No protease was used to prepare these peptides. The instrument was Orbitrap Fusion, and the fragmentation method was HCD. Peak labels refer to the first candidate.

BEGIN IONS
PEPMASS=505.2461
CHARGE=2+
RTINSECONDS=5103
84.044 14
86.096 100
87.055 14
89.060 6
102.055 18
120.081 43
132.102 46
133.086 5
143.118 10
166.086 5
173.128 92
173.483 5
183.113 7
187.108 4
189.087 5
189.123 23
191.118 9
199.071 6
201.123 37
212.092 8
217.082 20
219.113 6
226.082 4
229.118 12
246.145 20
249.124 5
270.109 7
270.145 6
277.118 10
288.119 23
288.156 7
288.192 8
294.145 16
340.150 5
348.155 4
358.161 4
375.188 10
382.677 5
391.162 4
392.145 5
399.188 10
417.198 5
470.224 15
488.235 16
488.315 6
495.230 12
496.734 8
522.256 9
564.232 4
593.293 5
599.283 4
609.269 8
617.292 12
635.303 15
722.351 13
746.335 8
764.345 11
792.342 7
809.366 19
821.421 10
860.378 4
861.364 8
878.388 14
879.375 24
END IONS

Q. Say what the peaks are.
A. [(132.102, "y1 +L"), (246.145, "y2 +N"), (375.188, "y3 +E"), (522.256, "y4 +F"), (593.293, "y5 +A"), (809.366, "y7 +SE"), (201.123, "b2 +SL"), (288.156, "b3 +S"), (417.198, "b4 +E"), (488.235, "b5 +A"), (635.303, "b6 +F"), (764.345, "b7 +E"), (878.388, "b8 +N"), (229.118, "y2-NH3"), (358.161, "y3-NH3"), (792.342, "y7-NH3"), (183.113, "b2-H2O"), (270.145, "b3-H2O"), (399.188, "b4-H2O"), (470.224, "b5-H2O"), (617.292, "b6-H2O"), (746.335, "b7-H2O"), (860.378, "b8-H2O"), (861.364, "b8-NH3"), (173.128, "a2"), (496.734, "prec-NH3++"), (189.087, "SE-CO internal"), (191.118, "AF-CO internal"), (199.071, "SE-H2O internal"), (217.082, "SE internal"), (219.113, "AF internal"), (249.124, "FE-CO internal"), (270.109, "SEA-H2O internal"), (277.118, "FE internal"), (288.119, "SEA internal"), (348.155, "EAF internal"), (391.162, "FEN internal"), (84.044, "immonium E-H2O"), (86.096, "immonium L/I"), (87.055, "immonium N"), (102.055, "immonium E"), (120.081, "immonium F")]

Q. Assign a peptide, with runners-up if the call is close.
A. {"SLSEAFENL": "99%"}